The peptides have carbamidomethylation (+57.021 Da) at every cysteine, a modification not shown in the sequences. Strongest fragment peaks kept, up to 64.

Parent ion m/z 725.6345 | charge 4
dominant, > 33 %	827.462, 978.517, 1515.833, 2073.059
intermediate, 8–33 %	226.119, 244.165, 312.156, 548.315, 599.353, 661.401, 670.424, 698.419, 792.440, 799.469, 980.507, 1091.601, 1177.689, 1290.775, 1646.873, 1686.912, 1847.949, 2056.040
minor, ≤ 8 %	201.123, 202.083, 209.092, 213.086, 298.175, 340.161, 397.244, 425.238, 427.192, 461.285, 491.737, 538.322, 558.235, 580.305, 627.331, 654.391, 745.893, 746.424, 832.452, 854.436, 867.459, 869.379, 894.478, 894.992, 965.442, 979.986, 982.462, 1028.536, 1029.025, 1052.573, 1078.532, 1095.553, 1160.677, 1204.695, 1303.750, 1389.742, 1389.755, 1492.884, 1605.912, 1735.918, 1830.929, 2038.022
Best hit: LRDLTVEPQNSMPDVIIWMLSGTKR (prob. 99%)
Elemental formula: C127H211N35O38S2; Calculated monoisotopic mass: 2898.5096 Da; Error: -0.2 ppm; Backbone bonds with an ion: 15 of 24; Organism: Nematostella vectensis; Observed mass: 2898.509 Da
Peak labels:
y4	461.285
y5	548.315
y6	661.401
y7	792.440
y8	978.517
y9	1091.601
y10	1204.695
y11	1303.750
y13	1515.833
y14	1646.873
y15++	867.459
y16	1847.949
y18	2073.059
b5	599.353
b6	698.419
b7	827.462
b9	1052.573
b11++	627.331
y16-NH3	1830.929
y17-NH3++	979.986
y18-NH3	2056.040
a6	670.424
a7	799.469
int TV	201.123
int NS	202.083
int PD	213.086
int PQ	226.119
int PDV	312.156
int PQN	340.161
int PDVI	425.238
int PQNS	427.192
int PDVII	538.322
int PQNSM	558.235

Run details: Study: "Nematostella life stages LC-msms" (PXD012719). The sample was prepared from Nematostella vectensis. Proteins were proteolysed with trypsin. Instrument for these spectra: Q Exactive. These are deconvoluted peaks, so an ion of higher charge, the precursor included, can appear at its 1+ m/z.